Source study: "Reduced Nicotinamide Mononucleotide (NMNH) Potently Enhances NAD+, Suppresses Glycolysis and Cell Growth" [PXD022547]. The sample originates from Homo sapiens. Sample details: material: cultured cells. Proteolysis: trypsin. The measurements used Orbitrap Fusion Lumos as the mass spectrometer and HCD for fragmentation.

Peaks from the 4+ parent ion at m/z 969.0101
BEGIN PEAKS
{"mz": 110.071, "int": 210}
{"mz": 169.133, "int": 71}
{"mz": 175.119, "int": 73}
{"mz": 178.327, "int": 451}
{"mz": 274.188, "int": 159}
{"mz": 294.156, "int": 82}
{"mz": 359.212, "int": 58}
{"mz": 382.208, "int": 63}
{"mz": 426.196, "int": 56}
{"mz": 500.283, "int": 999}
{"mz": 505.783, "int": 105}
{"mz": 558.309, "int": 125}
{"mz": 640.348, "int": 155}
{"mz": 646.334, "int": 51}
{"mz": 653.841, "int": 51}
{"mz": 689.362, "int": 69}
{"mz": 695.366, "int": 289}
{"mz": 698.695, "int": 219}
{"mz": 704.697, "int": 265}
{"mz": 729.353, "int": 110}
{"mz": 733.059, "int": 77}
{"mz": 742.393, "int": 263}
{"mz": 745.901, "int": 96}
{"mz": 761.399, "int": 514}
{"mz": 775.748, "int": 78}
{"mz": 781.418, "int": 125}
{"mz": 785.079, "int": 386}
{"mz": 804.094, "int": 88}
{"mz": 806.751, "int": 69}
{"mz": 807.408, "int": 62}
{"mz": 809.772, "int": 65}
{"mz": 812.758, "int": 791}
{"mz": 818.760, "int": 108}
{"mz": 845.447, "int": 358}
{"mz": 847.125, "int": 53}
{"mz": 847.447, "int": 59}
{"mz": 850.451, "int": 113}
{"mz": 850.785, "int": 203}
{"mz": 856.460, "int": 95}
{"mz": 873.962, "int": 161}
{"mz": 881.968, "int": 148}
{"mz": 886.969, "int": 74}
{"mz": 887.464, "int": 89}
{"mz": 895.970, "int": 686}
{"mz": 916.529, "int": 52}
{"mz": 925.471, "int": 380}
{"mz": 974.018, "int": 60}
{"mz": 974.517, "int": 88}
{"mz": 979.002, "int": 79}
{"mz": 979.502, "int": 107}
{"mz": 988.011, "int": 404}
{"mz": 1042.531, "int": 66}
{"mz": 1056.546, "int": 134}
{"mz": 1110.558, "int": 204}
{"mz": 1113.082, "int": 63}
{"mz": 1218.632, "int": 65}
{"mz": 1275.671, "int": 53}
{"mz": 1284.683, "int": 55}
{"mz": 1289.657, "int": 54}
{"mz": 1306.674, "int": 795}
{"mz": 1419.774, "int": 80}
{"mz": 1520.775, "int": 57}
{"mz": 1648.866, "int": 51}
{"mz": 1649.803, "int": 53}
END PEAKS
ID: [TMT6plex]-EGAAPGAARPTAPNAQTPSHLGATLPVGQPVGGDPEVR (99%)
Modifications: a TMT 6/10/11-plex tag on the N-terminus | Formula: C164[13C]4H271N50[15N]O54 | Error: -0.5 ppm | Neutral mass: 3872.011 Da | Order taken from the database: G2-A3, P5-R9, P10-A12, P13-N14, P18-S19, P26-V27, G28-Q29, P30-V31, G32-D34, P35-E36
Ions assigned: 175.119 = y1 +R, 274.188 = y2 +V, 500.283 = y4 +PE, 729.353 = y7 +GGD, 925.471 = y9 +PV, 1110.558 = y11 +GQ, 1306.674 = y13 +PV, 653.841 = y13++, 1648.866 = y17, 847.447 = y35++++, 359.212 = b1 +[TMT6plex]-E, 558.309 = b4 +GAA, 505.783 = b9++, 640.348 = b12++ +PTA, 745.901 = b14++ +PN, 781.418 = b15++ +A, 845.447 = b16++ +Q, 895.970 = b17++ +T, 988.011 = b19++ +PS, 1056.546 = b20++ +H, 704.697 = b20+++, 1113.082 = b21++ +L, 742.393 = b21+++, 761.399 = b22+++ +G, 785.079 = b23+++ +A, 818.760 = b24+++ +T, 856.460 = b25+++ +L, 1289.657 = y13-NH3, 886.969 = b17-H2O++, 887.464 = b17-NH3++, 979.002 = b19-H2O++, 979.502 = b19-NH3++, 1218.632 = b24-H2O++, 1275.671 = b25-NH3++, 382.208 = int(PVGQ), 426.196 = int(PVGGD), 110.071 = H immonium